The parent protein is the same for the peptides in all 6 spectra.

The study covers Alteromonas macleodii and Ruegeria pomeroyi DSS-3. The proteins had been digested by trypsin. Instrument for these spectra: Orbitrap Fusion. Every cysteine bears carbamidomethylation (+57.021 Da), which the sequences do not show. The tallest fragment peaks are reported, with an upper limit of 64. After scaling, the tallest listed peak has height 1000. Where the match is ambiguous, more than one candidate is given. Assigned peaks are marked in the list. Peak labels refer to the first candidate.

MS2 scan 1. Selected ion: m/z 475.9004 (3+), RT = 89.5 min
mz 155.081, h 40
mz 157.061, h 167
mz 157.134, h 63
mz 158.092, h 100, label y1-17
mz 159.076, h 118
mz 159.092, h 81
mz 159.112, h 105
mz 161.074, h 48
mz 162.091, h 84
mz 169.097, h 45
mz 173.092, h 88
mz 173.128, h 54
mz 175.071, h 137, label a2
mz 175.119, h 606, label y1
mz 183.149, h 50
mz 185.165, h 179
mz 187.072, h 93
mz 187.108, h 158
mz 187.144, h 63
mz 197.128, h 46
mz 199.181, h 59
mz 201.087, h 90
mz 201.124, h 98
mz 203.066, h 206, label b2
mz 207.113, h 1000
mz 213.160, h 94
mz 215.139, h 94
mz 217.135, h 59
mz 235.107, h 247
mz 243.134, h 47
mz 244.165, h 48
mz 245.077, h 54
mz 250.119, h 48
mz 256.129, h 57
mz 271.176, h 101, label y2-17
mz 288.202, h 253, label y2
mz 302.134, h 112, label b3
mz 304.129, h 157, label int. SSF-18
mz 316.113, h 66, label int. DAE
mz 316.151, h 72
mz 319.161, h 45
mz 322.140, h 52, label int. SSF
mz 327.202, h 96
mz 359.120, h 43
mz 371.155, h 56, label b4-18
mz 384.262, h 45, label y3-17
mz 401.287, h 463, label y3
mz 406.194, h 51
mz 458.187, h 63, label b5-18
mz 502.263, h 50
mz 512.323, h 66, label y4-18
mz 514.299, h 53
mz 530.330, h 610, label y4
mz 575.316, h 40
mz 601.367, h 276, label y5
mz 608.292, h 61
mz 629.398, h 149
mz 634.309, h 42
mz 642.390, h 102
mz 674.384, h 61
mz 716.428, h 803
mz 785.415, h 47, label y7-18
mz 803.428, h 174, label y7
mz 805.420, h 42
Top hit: SDVSSFSDAELLR
Confidence: 99%
Other contenders: none
Another precursor seems to contribute: IVNYLADEFKKEHGVDLSGDK (5+, m/z 476.25): b2 = 213.160; y3 = 319.161; b3 = 327.202; y4 = 406.194; b6 = 674.384

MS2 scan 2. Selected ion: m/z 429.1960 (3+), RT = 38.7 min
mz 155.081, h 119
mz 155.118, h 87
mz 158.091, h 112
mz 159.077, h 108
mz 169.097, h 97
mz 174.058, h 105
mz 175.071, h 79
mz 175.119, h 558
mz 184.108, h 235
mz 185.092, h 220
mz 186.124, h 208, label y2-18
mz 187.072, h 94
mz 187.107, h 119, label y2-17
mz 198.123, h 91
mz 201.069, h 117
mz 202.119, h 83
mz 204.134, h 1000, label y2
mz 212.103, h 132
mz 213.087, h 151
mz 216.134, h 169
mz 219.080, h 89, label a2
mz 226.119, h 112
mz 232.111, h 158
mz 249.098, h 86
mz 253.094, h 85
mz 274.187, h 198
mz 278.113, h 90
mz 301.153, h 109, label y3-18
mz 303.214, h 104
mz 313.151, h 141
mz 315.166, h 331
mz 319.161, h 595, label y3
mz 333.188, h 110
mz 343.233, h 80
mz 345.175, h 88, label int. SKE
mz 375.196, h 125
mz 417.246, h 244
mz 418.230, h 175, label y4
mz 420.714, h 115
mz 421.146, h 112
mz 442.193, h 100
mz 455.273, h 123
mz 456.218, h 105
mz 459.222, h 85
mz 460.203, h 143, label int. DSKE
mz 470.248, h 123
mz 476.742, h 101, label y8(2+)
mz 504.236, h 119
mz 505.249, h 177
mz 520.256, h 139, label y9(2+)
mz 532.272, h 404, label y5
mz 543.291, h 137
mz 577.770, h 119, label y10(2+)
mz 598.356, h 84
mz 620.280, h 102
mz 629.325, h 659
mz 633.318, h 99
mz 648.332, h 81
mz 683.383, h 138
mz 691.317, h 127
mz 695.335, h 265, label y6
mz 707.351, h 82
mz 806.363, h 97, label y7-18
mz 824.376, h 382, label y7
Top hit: MDSKEYNVDGK
Confidence: 99%
Other contenders: none

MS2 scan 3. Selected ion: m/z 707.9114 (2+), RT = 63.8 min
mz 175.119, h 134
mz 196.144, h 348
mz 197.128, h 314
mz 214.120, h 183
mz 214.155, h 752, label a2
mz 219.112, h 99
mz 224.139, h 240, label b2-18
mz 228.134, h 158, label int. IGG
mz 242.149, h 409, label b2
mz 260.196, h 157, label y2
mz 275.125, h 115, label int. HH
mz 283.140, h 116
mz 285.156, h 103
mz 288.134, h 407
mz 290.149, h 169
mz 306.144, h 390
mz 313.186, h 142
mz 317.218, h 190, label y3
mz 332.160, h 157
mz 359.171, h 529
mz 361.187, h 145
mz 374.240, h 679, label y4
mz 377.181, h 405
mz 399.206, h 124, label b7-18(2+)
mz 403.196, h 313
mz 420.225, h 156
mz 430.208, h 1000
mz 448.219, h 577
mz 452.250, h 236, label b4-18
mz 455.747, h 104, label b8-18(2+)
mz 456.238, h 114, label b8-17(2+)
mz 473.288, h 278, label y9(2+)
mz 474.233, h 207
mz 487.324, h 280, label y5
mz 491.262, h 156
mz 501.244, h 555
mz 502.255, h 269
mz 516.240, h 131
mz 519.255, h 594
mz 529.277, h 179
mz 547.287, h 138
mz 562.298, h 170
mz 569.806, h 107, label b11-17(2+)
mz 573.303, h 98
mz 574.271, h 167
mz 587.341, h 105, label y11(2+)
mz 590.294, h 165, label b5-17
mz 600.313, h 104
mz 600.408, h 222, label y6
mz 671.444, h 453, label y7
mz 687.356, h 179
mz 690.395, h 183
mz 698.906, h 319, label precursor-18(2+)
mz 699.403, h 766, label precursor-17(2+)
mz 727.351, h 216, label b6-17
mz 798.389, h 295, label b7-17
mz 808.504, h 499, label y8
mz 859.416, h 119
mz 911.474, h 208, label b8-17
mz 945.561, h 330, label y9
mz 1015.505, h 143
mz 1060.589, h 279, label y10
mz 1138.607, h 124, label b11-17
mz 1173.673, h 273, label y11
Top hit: QIIDHHALIGGLK
Confidence: 99%
Other contenders: none

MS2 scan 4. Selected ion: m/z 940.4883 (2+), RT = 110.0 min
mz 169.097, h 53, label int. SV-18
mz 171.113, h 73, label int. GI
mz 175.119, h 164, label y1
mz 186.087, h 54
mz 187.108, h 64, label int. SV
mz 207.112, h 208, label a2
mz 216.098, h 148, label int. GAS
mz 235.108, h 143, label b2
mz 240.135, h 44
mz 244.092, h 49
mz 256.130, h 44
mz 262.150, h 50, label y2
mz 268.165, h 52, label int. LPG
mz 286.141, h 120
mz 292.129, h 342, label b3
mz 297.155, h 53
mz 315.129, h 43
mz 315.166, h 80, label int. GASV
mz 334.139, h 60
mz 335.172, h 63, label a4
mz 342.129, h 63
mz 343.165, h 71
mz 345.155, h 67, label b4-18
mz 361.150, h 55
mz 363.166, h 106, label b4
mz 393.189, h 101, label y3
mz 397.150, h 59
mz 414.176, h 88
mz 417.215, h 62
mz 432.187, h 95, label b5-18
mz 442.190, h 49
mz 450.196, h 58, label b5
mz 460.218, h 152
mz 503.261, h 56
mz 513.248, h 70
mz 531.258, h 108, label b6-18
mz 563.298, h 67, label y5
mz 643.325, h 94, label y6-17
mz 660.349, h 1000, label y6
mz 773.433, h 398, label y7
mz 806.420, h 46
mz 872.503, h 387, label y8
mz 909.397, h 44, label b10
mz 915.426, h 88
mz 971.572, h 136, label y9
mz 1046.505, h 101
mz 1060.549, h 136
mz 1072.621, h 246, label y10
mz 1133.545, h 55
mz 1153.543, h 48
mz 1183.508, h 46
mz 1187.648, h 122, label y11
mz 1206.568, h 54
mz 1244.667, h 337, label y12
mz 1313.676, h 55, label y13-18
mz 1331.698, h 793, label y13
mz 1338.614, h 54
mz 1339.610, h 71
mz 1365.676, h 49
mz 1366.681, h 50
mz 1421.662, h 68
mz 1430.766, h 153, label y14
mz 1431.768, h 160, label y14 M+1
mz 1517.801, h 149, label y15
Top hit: SFGASVSGDTVVLPGIMSR
Confidence: 90%
Other contenders: none

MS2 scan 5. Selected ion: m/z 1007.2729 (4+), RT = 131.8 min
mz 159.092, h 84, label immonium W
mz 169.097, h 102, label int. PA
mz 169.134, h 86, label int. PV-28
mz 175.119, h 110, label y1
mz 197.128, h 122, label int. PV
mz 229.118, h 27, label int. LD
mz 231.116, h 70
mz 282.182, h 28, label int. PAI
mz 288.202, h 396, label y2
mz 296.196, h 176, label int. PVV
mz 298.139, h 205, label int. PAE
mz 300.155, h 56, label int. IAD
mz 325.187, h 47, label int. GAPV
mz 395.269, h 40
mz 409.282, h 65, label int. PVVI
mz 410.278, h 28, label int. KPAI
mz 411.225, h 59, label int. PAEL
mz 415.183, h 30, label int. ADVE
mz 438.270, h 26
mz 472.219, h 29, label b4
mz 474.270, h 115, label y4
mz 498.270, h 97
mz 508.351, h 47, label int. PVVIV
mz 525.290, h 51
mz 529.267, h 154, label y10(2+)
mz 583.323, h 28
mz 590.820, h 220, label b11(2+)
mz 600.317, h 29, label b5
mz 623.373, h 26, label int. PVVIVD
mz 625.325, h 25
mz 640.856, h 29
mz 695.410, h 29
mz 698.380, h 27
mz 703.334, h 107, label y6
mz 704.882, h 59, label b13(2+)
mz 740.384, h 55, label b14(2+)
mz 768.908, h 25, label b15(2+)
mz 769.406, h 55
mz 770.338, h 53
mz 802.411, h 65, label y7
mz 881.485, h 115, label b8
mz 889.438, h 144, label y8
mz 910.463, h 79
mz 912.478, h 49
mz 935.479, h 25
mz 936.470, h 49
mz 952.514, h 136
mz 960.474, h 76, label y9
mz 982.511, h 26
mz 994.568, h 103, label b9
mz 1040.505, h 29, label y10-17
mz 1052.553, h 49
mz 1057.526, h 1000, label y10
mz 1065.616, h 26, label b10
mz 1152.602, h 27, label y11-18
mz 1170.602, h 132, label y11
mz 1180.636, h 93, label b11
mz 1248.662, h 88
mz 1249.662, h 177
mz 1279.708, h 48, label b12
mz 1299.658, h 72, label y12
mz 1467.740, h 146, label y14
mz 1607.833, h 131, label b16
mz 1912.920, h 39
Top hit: WGLDKPAIIADVEAGAPVVIVDTNNPAELPASVNDADIR
Confidence: 99%
Other contenders: none

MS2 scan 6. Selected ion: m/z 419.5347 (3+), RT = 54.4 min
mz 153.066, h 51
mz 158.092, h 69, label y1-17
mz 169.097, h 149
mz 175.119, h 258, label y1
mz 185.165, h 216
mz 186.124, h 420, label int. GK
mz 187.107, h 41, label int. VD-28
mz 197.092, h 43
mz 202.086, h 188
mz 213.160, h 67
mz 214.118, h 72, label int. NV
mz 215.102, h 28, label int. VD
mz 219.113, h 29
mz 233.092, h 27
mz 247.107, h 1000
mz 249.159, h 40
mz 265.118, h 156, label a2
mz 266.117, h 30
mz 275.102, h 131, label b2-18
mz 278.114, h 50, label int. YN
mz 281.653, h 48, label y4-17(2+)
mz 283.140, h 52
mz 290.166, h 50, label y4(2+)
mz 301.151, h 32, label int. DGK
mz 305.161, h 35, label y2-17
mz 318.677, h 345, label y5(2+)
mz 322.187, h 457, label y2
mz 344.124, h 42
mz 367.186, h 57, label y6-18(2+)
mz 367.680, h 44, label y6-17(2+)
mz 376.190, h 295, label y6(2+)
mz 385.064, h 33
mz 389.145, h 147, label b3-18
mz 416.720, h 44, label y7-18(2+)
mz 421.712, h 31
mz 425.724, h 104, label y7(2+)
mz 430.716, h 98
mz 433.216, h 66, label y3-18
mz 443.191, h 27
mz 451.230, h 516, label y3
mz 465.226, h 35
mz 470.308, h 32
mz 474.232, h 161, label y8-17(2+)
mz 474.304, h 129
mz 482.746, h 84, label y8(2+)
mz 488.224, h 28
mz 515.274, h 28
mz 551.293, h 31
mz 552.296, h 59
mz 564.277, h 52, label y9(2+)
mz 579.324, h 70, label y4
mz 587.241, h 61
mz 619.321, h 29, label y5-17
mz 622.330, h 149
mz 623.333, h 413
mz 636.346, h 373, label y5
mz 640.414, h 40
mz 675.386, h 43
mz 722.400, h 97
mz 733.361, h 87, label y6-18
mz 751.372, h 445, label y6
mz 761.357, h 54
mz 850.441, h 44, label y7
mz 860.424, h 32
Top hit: EYNVDGKEFR
Confidence: 99%
Other contenders: none

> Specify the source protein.
inorganic diphosphatase (ppaC, Q5LNQ6, Ruegeria pomeroyi).

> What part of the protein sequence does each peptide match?
WGLDKPAIIADVEAGAPVVIVDTNNPAELPASVNDADIR (53-91), QIIDHHALIGGLK (92-104), SDVSSFSDAELLR (189-201), MDSKEYNVDGK (202-212), EYNVDGKEFR (206-215), SFGASVSGDTVVLPGIMSR (278-296).

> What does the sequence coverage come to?
A total of 98 of 306 residues (32%).